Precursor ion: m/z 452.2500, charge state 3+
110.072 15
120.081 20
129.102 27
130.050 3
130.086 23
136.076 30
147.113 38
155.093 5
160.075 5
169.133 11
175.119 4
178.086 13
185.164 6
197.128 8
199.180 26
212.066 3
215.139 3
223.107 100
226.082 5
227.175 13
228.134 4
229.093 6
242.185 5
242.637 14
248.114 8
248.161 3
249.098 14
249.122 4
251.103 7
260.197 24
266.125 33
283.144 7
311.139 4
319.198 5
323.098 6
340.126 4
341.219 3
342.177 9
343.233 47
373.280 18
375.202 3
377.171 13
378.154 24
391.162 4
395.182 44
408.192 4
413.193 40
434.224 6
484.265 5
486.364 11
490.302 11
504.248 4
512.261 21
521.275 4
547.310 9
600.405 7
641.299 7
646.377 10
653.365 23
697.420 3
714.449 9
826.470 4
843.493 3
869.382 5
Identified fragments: 110.072 -> Imm-H, 120.081 -> Imm-F, 129.102 -> y_1-H2O, 130.086 -> y_1-NH3, 147.113 -> y_1, 199.180 -> internal LI-CO, 227.175 -> internal LI, 228.134 -> internal NL, 229.093 -> internal NN, 242.185 -> y_2-H2O, 248.114 -> b_2-H2O, 249.098 -> b_2-NH3, 260.197 -> y_2, 266.125 -> b_2, 341.219 -> internal NLI, 342.177 -> internal NNL, 373.280 -> y_3, 375.202 -> internal QFV, 395.182 -> b_3-H2O, 413.193 -> b_3, 484.265 -> a_4, 486.364 -> y_4, 512.261 -> b_4, 600.405 -> y_5, 641.299 -> b_5, 697.420 -> y_6-NH3, 714.449 -> y_6, 826.470 -> y_7-NH3, 843.493 -> y_7, 869.382 -> b_7
Sequence: HQFVENNLILK [0.90]
PTMs: none | Molecular formula: C62H99N17O17 | Calculated mass: 1353.7405 Da | Precursor mass error: -9.1 ppm | Matched intensity: 52% | Cleavages seen: 9 of 10 | Protein: 3-phosphoinositide-dependent protein kinase 1 (PDPK1, O15530) | Residues: 449-459 | Taxon: Homo sapiens | Observed mass: 1353.728 Da

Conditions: The biological source of the sample is Homo sapiens. Fragmentation = HCD.